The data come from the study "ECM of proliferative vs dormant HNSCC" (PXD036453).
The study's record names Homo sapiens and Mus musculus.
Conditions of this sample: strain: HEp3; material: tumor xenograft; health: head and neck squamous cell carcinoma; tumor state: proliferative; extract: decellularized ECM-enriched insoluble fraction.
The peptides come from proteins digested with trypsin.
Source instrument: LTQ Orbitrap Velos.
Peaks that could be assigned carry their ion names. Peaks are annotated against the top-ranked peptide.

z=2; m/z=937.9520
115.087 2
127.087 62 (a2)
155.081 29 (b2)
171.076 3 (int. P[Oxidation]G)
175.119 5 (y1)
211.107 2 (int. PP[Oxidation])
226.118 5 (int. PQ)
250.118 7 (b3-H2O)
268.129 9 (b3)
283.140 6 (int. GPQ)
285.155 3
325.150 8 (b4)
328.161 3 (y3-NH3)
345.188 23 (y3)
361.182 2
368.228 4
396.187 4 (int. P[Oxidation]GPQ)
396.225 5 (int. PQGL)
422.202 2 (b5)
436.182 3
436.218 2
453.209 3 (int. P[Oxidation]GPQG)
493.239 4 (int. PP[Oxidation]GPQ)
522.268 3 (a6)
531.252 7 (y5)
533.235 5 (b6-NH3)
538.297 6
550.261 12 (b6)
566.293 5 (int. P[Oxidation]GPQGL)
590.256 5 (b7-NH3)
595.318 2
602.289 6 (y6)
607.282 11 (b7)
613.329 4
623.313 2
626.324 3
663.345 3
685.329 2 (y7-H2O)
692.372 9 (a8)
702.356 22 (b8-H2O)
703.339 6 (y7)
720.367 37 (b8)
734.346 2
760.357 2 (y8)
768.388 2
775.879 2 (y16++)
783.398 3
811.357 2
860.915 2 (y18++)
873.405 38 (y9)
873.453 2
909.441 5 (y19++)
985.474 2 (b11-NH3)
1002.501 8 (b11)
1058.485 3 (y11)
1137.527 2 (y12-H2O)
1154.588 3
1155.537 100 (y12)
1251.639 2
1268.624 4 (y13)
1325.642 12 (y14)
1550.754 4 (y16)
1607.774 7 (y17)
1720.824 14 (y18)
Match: GPP[Oxidation]GPQGLPGQP[Oxidation]GTAGEP[Oxidation]GR, probability 75%
Measured neutral mass: 1873.889 Da